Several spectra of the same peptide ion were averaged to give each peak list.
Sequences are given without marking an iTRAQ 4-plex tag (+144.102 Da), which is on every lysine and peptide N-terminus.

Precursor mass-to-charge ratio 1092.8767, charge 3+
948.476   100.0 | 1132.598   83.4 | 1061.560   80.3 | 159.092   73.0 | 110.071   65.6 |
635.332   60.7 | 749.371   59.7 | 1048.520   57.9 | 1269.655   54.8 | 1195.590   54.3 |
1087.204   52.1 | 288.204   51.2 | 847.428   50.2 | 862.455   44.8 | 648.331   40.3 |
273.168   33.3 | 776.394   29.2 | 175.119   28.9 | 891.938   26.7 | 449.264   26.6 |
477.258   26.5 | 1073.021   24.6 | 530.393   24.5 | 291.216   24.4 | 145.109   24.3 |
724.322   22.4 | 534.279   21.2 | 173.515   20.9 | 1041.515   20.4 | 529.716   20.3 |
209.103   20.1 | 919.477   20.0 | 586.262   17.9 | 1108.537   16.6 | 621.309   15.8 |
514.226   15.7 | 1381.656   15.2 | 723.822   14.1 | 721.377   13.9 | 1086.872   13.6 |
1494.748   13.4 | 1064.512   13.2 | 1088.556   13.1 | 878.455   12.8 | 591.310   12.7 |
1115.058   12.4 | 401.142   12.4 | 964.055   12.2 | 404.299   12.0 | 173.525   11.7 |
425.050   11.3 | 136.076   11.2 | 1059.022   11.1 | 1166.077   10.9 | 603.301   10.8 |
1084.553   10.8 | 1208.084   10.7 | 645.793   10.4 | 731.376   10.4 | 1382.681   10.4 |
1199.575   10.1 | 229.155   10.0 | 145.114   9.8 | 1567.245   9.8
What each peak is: 110.071: imm(H), 145.109: intact tag, 159.092: imm(W), 175.119: y1, 209.103: int HA, 273.168: b1, 288.204: y2, 401.142: int GNDN, 449.264: a3, 477.258: b3, 534.279: b4, 591.310: y5, 603.301: b5-H2O, 621.309: b5, 635.332: y12 2+, 648.331: y6, 721.377: a6, 749.371: b6, 776.394: y7, 847.428: y8, 862.455: b7, 891.938: y17 2+, 919.477: b8, 948.476: y9, 1041.515: y19 2+, 1048.520: b9, 1061.560: y10, 1064.512: b18-NH3 2+, 1073.021: b18 2+, 1086.872: prec-H2O 3+, 1087.204: prec-NH3 3+, 1108.537: b19 2+, 1115.058: y20 2+, 1132.598: y11, 1195.590: b10, 1199.575: y22-NH3 2+, 1208.084: y22 2+, 1269.655: y12, 1381.656: b11, 1382.681: b11 iso1, 1494.748: b12
Rank 1: QGFGSQLGEFWLGNDNIHALTAQGSSELR [0.99]
Mods: only the fixed ones
Calculated mass: 3275.6081 Da

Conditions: The sample was obtained from Plasmodium falciparum. Fragmented using HCD.